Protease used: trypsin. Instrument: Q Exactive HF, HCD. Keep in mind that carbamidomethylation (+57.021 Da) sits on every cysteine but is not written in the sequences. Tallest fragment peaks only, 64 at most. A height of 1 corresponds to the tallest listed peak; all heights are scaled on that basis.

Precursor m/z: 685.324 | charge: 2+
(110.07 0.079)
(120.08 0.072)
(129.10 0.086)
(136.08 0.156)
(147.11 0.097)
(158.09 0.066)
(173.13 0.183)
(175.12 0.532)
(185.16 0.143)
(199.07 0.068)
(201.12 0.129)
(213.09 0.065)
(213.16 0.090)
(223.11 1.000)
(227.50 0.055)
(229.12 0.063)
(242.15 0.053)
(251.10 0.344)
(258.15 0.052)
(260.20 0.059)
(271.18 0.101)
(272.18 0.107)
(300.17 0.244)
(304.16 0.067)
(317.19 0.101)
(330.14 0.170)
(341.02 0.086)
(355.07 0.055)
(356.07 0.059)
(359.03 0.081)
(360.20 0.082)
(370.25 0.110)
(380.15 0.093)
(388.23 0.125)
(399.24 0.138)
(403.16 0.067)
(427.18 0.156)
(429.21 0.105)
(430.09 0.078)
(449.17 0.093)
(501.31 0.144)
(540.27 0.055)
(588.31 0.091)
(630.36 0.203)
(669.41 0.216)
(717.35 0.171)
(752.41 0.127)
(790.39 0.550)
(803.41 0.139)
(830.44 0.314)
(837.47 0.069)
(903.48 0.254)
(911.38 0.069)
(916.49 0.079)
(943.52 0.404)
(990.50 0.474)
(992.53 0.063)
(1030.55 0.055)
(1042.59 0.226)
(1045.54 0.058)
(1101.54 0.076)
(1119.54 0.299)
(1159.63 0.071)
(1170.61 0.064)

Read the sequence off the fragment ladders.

The neutral mass of the precursor (m/z 685.324, 2+) is 1368.633 Da.

y ladder, starting at 19.018 for water plus a proton, read from the C-terminus:
y1 175.12: +156.10 = R
y3 317.19: +142.07 = possibly A + A
y4 388.23: +71.04 = A
y5 501.31: +113.08 = L/I
y6 630.36: +129.05 = E
y7 790.39: +160.03 = C(+57.02)
y8 903.48: +113.09 = L/I
y9 990.50: +87.02 = S
y10 1119.54: +129.04 = E
From the end of the y ladder to the whole peptide (MH+): 250.10 = a gap that could be S + Y

Series: b; read from: N-terminus; start: a proton (1.007):
b2 251.10: +250.09 = a gap that could be S + Y
b3 380.15: +129.05 = E

Combined: (250.09 Da)ESLCELA(142.07 Da)R. These steps give only the mass of each gap. L is written for L/I.

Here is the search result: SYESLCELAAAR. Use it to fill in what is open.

- SY: calculated 250.095, observed 250.09
- AA: calculated 142.074, observed 142.07
Calculated mass 1368.634 Da; observed 1368.633 Da.

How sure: almost certain
Fragment ions: 136.08: immonium Y, 158.09: y1-NH3, 173.13: int(SL-CO), 175.12: y1, 201.12: int(SL), 223.11: a2, 251.10: b2, 300.17: y3-NH3, 317.19: y3, 380.15: b3, 388.23: y4, 403.16: int(LCE), 449.17: b4-H2O, 501.31: y5, 630.36: y6, 790.39: y7, 903.48: y8, 990.50: y9, 1101.54: y10-H2O, 1119.54: y10